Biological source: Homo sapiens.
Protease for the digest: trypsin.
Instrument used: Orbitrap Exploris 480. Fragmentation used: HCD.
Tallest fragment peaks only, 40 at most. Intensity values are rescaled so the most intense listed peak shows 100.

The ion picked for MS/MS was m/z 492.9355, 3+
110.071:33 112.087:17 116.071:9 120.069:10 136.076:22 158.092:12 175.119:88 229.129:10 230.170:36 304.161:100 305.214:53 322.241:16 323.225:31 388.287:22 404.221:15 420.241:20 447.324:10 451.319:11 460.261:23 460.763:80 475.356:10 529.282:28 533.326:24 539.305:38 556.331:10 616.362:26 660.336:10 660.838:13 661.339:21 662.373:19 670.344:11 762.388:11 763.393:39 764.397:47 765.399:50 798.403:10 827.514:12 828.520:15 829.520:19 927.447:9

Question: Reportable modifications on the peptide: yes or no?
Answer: The answer is yes: a TMTpro tag on the N-terminus.

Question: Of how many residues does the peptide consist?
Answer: Length: 9 residues.

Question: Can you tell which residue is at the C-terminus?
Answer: Arginine (R).

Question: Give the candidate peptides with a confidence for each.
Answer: (+304.21)-DLEQMPQRR - high, 99%

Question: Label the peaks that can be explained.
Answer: 175.119 [y1], 305.214 [whole tag], 539.305 [y4-NH3], 529.282 [y8^2+], 533.326 [b2], 420.241 [b1], 662.373 [b3], 112.087 [immonium R-NH3], 158.092 [y1-NH3], 670.344 [y5-NH3], 798.403 [y6-NH3], 556.331 [y4], 927.447 [y7-NH3]